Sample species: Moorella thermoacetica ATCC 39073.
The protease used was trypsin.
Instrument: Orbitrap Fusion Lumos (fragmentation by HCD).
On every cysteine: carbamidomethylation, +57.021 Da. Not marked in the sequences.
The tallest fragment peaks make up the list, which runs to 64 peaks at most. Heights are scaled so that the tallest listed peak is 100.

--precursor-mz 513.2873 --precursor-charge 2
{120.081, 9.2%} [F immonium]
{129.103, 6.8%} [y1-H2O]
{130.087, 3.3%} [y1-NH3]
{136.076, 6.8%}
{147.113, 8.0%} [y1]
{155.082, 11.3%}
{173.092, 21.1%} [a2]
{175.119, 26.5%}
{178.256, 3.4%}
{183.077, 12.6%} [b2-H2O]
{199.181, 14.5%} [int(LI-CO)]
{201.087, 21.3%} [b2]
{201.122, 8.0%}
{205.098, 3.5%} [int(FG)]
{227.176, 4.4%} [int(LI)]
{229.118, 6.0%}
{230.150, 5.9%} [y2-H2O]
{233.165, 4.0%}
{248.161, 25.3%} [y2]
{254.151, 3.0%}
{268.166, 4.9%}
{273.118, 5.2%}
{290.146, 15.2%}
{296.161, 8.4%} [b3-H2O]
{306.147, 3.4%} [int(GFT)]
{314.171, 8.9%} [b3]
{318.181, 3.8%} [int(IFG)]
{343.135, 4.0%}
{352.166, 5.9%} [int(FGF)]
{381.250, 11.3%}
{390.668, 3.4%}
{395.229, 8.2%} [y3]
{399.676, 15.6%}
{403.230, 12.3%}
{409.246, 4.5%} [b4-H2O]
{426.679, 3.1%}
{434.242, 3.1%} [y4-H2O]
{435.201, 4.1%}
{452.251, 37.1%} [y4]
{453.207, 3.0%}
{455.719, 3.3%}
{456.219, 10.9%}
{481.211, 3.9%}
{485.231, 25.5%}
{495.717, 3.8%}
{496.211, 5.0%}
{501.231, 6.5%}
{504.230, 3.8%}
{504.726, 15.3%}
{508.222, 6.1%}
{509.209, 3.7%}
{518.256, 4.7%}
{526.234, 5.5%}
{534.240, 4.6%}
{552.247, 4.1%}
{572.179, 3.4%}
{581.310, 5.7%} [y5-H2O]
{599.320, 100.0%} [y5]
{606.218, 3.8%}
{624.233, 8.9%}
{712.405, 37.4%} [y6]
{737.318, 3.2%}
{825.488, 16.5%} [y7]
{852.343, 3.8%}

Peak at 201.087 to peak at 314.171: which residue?
The gap amounts to 113.084; the matching residue is leucine or isoleucine (L/I) at residue mass 113.084.

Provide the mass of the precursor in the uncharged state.
Using (m/z − 1.00728) × 2, the mass is 1024.560 Da.

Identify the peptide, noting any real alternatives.
#1 EALIFGFTK [almost certain]

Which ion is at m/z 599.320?
The annotation at m/z 599.320 is y5, which stands for the last 5 residues (FGFTK), charge 1+.